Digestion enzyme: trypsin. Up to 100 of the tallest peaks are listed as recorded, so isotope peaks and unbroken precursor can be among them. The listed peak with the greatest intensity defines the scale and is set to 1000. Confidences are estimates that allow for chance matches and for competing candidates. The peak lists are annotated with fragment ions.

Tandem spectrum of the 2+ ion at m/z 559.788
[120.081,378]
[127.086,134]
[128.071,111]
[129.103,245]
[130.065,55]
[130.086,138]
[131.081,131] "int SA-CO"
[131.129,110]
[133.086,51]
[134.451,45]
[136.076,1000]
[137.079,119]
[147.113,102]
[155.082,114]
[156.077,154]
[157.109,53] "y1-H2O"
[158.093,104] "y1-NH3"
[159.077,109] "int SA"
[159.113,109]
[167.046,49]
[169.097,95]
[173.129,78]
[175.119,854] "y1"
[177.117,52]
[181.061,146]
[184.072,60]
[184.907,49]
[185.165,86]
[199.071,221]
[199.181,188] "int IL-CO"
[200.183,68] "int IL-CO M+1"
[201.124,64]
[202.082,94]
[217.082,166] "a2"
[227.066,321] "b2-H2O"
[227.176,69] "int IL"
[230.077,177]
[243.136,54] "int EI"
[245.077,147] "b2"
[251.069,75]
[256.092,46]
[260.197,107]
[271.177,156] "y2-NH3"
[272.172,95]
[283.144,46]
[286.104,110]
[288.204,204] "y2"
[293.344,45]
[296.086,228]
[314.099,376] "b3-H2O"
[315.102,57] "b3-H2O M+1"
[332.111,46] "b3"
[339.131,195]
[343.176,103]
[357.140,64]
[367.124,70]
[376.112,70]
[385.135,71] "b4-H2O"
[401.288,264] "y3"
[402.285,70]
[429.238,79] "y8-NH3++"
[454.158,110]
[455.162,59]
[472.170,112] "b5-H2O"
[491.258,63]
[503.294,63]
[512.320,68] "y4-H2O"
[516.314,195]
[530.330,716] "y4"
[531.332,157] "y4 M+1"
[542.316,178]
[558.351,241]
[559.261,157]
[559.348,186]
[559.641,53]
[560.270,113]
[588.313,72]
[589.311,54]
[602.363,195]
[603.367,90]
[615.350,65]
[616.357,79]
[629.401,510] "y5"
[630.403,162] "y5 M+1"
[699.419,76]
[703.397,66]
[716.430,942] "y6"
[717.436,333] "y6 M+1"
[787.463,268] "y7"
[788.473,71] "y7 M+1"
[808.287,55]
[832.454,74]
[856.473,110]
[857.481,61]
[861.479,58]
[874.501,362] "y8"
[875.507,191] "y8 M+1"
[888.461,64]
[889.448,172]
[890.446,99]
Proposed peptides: {"EDSASVEILR": "99%"}
Mods: none; Elemental formula: C46H79N13O19; Explained intensity: 48%; Bonds covered: 8 of 9; Source protein: RNA helicase (PTSG_10952, F2US99); Location: 753-762; Taxon: Salpingoeca rosetta